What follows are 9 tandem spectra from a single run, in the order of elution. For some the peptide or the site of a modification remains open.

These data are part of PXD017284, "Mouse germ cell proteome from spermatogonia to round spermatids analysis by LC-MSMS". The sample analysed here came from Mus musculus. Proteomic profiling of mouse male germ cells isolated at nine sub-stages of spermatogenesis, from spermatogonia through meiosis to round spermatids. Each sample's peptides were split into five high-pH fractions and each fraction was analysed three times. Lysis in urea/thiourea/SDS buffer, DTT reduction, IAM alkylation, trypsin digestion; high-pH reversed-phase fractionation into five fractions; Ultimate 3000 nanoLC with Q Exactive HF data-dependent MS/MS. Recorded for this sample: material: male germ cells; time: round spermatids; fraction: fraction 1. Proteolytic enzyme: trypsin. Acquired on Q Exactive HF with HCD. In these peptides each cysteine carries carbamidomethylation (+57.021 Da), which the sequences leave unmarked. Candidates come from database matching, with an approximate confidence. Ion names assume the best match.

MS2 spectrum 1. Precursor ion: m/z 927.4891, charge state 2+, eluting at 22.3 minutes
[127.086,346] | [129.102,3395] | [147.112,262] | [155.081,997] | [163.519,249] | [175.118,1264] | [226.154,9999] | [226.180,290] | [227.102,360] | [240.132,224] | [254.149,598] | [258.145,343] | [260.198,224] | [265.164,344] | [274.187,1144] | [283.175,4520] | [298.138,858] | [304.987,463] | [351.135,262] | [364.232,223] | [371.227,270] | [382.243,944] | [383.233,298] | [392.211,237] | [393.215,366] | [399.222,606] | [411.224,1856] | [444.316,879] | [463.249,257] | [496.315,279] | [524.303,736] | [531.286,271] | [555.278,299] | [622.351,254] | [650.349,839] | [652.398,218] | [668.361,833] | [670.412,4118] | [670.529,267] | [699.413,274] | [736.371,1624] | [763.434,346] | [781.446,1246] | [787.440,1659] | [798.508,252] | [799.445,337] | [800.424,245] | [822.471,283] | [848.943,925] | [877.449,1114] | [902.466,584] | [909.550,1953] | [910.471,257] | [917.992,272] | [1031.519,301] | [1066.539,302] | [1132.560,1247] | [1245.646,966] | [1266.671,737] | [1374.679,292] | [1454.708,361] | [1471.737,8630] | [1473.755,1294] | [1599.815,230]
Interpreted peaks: 175.12 y1+ +R | 274.19 y2+ +V | 531.29 y4+ +QE | 787.44 y6+ +QK | 902.47 y7+ +D | 1031.52 y8+ +E | 1132.56 y9+ +T | 1245.65 y10+ +L | 1374.68 y11+ +E | 1471.74 y12+ +P | 736.37 y12++ | 1599.82 y13+ +K | 800.42 y13++ | 848.94 y14++ +P | 877.45 y15++ +G | 254.15 b3+ +VGP | 382.24 b4+ +K | 822.47 b8+ | 1066.54 b10+ +ED | 1454.71 y12-NH3+ | 364.23 b4-H2O+ | 129.10 a2+ | 226.15 a3+ | 917.99 precursor-H2O++ | 127.09 int. GP-CO | 155.08 int. GP | 227.10 int. PE | 283.18 int. GPK
Sequence: VGPKPELTEDQKQEVR via the M+1 peak
Estimated confidence: 99%

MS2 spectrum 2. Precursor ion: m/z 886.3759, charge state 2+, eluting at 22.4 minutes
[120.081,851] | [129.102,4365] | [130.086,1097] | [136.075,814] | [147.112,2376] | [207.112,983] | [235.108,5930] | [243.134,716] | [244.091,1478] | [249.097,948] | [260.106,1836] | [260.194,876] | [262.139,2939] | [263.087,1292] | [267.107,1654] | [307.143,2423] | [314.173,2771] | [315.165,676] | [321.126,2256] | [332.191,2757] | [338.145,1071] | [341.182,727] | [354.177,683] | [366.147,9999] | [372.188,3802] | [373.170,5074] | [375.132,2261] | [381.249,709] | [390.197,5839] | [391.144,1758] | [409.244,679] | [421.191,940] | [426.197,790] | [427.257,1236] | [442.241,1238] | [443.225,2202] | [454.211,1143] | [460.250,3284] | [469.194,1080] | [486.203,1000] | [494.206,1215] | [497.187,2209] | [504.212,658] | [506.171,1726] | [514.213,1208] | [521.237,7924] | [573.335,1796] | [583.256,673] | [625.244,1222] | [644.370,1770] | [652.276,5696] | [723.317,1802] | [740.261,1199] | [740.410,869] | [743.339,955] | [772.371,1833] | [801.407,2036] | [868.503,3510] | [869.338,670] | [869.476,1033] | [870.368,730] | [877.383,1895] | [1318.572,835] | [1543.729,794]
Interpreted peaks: 147.11 y1+ +K | 307.14 y2+ +C | 454.21 y3+ +F | 583.26 y4+ +E | 870.37 y7+ +SAE | 267.11 b2+ +EH | 338.15 b3+ +A | 1318.57 b13+ | 129.10 y1-H2O+ | 130.09 y1-NH3+ | 249.10 b2-H2O+ | 877.38 precursor-H2O++ | 120.08 immonium F
Sequence: EHAGPHSSVSAEEFCK
Estimated confidence: 75%

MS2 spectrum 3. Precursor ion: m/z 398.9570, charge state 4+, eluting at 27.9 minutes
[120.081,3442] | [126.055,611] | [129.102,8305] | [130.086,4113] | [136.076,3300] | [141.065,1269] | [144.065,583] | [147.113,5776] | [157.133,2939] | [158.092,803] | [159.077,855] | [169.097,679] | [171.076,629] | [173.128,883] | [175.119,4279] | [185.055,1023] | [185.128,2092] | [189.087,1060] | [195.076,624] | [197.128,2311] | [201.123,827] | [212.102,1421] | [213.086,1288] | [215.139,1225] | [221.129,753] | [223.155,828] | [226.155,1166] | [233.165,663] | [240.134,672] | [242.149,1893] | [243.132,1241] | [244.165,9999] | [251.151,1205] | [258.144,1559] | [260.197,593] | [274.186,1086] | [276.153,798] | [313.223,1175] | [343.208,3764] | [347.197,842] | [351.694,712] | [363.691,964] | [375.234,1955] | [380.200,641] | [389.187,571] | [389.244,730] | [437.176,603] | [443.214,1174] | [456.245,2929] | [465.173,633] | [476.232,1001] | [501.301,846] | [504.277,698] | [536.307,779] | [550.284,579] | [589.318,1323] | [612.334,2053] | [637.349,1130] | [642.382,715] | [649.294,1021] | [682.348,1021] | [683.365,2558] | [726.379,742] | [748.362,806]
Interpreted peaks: 147.11 y1+ +K | 276.15 y2+ +E | 347.20 y3+ +A | 476.23 y4+ +E | 589.32 y5+ +L | 726.38 y6+ +H | 363.69 y6++ | 129.10 y1-H2O+ | 130.09 y1-NH3+ | 258.14 y2-H2O+ | 212.10 b2-H2O+ | 213.09 b2-NH3+ | 550.28 b10-NH3++
Sequence: TQSEHLAVHLEAEK via the M+1 peak
Estimated confidence: 90%

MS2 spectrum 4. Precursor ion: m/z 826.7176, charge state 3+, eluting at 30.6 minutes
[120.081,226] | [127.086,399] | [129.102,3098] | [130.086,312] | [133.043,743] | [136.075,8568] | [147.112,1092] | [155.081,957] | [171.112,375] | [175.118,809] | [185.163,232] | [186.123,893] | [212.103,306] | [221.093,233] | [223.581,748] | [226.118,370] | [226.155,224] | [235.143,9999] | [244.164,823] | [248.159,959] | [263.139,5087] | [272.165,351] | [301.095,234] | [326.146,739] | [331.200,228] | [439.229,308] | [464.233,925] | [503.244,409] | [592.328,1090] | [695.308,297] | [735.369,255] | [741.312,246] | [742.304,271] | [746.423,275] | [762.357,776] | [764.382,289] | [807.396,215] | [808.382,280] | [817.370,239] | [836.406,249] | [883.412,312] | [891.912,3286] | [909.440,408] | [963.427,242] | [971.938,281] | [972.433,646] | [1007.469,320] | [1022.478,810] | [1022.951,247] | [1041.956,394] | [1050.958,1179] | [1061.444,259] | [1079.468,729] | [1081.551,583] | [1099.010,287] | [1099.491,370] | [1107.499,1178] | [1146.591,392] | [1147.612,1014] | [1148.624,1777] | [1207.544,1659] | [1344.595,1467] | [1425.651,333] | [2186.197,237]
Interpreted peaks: 147.11 y1+ +K | 248.16 y2+ +T | 464.23 y4+ +SE | 592.33 y5+ +K | 764.38 y7+ +GD | 1079.47 y10+ +GEE | 1207.54 y12+ +GA | 1344.60 y13+ +H | 891.91 y17++ | 971.94 y18++ +C | 1050.96 y20++ +GT | 1107.50 y21++ +L | 263.14 b2+ +YV | 129.10 y1-H2O+ | 130.09 y1-NH3+ | 883.41 y17-NH3++ | 963.43 y18-NH3++ | 1041.96 b20-NH3++ | 235.14 a2+ | 171.11 int. LG | 212.10 int. PN | 326.15 int. PNN | 439.23 int. PNNI | 133.04 immonium C(cam) | 136.08 immonium Y | 972.43 y18++ M+1
Sequence: YVLGTCPNNIHGAGEEGDKSETK via the M+2 peak
Estimated confidence: 99%

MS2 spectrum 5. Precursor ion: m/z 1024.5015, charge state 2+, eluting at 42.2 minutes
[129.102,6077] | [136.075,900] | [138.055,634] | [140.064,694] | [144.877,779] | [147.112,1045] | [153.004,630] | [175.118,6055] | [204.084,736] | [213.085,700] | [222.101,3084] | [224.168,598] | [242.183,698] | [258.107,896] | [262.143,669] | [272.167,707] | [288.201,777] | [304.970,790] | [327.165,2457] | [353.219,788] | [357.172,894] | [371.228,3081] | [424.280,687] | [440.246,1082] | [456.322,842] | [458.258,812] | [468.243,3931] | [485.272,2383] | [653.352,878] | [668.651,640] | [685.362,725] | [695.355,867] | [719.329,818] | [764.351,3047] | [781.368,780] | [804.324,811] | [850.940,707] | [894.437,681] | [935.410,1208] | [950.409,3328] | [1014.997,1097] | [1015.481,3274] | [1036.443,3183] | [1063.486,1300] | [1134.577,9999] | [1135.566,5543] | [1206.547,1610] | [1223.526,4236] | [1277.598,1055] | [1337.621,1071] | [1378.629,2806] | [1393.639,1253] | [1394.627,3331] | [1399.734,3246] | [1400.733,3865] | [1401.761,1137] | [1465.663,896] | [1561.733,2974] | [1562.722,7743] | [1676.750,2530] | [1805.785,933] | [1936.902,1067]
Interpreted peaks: 175.12 y1+ +R | 764.35 y7+ | 950.41 y9+ +GE | 1063.49 y10+ +L | 1223.53 y11+ +C | 1393.64 y13+ +GI | 1561.73 y15+ +PA | 781.37 y15++ | 242.18 b2+ +KL | 371.23 b3+ +E | 485.27 b4+ +N | 653.35 b6+ +PA | 353.22 b3-H2O+ | 468.24 b4-NH3+ | 1015.00 precursor-NH3++
Sequence: KLENPAGICLGESQGTSER via the M+2 peak
Estimated confidence: 99%

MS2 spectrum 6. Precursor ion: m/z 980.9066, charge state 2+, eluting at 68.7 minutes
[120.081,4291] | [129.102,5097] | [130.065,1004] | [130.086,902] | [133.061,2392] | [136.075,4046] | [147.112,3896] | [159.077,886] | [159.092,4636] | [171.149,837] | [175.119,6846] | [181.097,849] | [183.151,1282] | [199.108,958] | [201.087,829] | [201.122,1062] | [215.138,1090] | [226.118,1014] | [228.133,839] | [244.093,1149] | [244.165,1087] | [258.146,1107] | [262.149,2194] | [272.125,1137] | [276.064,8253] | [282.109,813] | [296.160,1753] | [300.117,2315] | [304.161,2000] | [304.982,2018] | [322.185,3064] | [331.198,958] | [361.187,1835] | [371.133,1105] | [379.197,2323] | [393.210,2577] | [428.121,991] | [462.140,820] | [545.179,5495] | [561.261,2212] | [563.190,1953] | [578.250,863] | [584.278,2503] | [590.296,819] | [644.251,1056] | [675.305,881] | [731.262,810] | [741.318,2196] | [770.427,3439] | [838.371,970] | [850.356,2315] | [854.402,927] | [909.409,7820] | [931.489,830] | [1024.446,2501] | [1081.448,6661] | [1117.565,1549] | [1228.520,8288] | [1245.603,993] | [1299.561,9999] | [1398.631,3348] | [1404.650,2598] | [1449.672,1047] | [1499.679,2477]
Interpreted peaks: 175.12 y1+ +R | 304.16 y2+ +E | 561.26 y4+ +QE | 675.31 y5+ +N | 838.37 y6+ +Y | 909.41 y7+ +A | 1024.45 y8+ +N(deam) | 1081.45 y9+ +G | 1228.52 y10+ +F | 1299.56 y11+ +A | 1398.63 y12+ +V | 1499.68 y13+ +T | 276.06 b2+ +DC | 462.14 b3+ +W | 563.19 b4+ +T | 545.18 b4-H2O+ | 644.25 b5-H2O+ | 201.12 int. TV | 244.09 int. GN(deam)A | 120.08 immonium F | 136.08 immonium Y | 159.09 immonium W
Sequence: DCWTVAFGN(deam)AYNQEER
Estimated confidence: 99%
Mass error: -3.6 ppm

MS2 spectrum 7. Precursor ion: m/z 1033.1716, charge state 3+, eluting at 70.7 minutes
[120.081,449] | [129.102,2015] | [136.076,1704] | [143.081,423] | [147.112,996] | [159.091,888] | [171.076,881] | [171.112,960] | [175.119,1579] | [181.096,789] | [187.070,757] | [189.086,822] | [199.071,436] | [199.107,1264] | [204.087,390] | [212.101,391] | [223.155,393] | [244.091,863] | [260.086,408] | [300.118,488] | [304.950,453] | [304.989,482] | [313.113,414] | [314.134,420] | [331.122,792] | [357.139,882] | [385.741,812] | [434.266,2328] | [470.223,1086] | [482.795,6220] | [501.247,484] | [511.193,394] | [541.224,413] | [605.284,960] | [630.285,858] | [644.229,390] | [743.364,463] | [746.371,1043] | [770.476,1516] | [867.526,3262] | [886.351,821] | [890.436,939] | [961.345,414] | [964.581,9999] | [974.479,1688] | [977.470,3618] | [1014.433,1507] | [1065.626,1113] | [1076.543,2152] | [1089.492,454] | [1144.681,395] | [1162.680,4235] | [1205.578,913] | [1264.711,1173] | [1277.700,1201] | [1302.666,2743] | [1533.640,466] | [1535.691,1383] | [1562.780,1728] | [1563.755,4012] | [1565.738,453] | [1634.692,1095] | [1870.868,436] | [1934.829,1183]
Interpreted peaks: 147.11 y1+ +K | 770.48 y7+ | 385.74 y7++ | 867.53 y8+ +P | 434.27 y8++ | 964.58 y9+ +P | 482.80 y9++ | 1065.63 y10+ +T | 1162.68 y11+ +P | 1277.70 y12+ +D | 189.09 b2+ +ST | 961.35 b9+ | 1934.83 b17+ | 129.10 y1-H2O+ | 1144.68 y11-H2O+ | 171.08 b2-H2O+ | 300.12 b3-H2O+ | 357.14 b4-H2O+ | 171.11 int. PT-CO | 181.10 int. PT-H2O | 187.07 int. EG | 199.11 int. PT | 212.10 int. PN | 314.13 int. DPT | 470.22 int. DPEK | 746.37 int. PEKEYV | 136.08 immonium Y
Sequence: STEGPNMEDPEKEYVLDPTPPPLTLAQK via the M+1 peak
Estimated confidence: 90%

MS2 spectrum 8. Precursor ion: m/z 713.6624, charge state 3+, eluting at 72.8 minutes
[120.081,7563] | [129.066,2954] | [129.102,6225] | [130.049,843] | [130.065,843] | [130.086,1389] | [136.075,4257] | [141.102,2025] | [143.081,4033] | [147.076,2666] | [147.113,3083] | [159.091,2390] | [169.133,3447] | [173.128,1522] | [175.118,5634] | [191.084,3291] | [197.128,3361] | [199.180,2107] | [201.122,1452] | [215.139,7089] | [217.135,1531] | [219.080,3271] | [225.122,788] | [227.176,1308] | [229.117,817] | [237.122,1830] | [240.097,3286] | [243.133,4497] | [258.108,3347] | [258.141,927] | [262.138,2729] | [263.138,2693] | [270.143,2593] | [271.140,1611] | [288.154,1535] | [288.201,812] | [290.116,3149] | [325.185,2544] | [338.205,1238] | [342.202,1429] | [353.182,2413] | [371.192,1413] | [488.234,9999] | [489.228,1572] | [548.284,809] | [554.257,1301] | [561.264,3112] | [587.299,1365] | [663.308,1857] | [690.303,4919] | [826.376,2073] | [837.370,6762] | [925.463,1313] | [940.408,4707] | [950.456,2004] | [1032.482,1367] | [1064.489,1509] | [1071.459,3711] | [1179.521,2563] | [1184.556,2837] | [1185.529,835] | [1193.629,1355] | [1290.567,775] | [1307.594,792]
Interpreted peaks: 175.12 y1+ +R | 561.26 y4+ +EQE | 690.30 y5+ +E | 837.37 y6+ +F | 950.46 y7+ +L | 1064.49 y8+ +N | 1179.52 y9+ +N(deam) | 1307.59 y10+ +Q | 219.08 b2+ +SM | 290.12 b3+ +A | 1290.57 y10-NH3+ | 191.08 a2+ | 271.14 int. AAQ | 325.19 int. PVQ | 554.26 int. PVQN(deam)N | 120.08 immonium F
Sequence: SMAAQFPVQN(deam)NLFEEQER
Estimated confidence: 90%
Lower-ranked matches: SMAAQFPVQNN(deam)LFEEQER (prob. 10%)
Too few site-determining ions to place the modification firmly.
Mass error: -4.0 ppm

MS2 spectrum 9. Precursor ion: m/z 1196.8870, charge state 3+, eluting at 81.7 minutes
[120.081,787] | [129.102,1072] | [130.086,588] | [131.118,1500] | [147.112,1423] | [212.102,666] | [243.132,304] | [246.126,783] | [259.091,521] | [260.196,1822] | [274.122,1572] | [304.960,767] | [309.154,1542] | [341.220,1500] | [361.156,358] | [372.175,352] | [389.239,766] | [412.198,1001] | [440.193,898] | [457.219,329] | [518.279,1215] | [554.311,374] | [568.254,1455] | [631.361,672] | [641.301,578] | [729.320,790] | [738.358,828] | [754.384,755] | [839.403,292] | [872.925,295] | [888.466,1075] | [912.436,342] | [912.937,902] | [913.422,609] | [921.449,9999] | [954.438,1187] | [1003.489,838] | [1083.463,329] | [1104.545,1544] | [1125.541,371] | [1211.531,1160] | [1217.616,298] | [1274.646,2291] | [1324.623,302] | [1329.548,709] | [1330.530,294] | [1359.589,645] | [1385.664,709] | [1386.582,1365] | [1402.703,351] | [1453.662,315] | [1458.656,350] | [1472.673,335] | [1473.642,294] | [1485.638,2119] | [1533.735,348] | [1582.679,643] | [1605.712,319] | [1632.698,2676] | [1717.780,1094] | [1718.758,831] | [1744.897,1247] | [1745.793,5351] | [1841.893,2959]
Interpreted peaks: 147.11 y1+ +K | 260.20 y2+ +L | 389.24 y3+ +E | 518.28 y4+ +E | 631.36 y5+ +I | 888.47 y7+ +EQ | 1003.49 y8+ +D | 1104.55 y9+ +T | 1217.62 y10+ +L | 1274.65 y11+ +G | 1402.70 y12+ +Q | 1533.74 y13+ +M | 872.93 y15++ +PN | 1841.89 y16+ +P | 921.45 y16++ | 274.12 b2+ +LC | 361.16 b3+ +S | 1329.55 b11+ | 1386.58 b12+ +G | 1485.64 b13+ +V | 1632.70 b14+ +F | 1745.79 b15+ +L | 129.10 y1-H2O+ | 130.09 y1-NH3+ | 1385.66 y12-NH3+ | 912.44 y16-H2O++ | 912.94 y16-NH3++ | 246.13 a2+ | 1717.78 a15+ | 212.10 int. PN | 243.13 int. EL | 259.09 int. EE | 309.15 int. PPN | 372.18 int. EEL | 440.19 int. PPNM | 568.25 int. PPNMQ | 120.08 immonium F
Sequence: LCSEMEELAEHGVFLPPNMQGLTDEQIEELK via the M+2 peak
Estimated confidence: 90%